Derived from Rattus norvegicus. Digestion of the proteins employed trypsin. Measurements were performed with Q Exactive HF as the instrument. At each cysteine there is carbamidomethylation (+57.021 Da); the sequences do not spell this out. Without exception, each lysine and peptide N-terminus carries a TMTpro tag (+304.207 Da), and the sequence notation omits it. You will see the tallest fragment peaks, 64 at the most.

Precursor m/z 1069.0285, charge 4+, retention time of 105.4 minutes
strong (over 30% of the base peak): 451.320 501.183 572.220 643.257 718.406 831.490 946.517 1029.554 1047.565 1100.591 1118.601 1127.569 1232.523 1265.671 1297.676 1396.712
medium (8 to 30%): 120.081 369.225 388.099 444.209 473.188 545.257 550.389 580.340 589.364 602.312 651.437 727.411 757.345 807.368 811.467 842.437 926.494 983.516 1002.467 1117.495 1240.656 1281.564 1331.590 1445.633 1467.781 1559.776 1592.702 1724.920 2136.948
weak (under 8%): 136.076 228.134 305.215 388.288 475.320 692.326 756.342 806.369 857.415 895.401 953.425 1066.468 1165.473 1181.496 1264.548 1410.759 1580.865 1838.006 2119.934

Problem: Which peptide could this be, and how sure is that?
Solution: GLNELDTAFMYCDGQSESILGSLGLGLGSGDCTVK
Match probability: 0.99
Next best: none found

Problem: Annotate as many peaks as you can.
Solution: 120.081 is imm. F, 136.076 is imm. Y, 228.134 is int. LN, 305.215 is intact tag, 451.320 is y1, 475.320 is b2, 550.389 is y2, 589.364 is b3, 651.437 is y3, 718.406 is b4, 811.467 is y4, 831.490 is b5, 926.494 is y5, 946.517 is b6, 983.516 is y6, 1029.554 is b7-H2O, 1047.565 is b7, 1100.591 is b8-H2O, 1118.601 is b8, 1127.569 is y8, 1240.656 is y9, 1265.671 is b9, 1297.676 is y10, 1396.712 is b10, 1410.759 is y11, 1467.781 is y12, 1559.776 is b11, 1580.865 is y13, 1724.920 is y15, 1838.006 is y16

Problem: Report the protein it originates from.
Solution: Aflatoxin B1 aldehyde reductase member 2 (Akr7a2, Q8CG45), residues 75 to 109.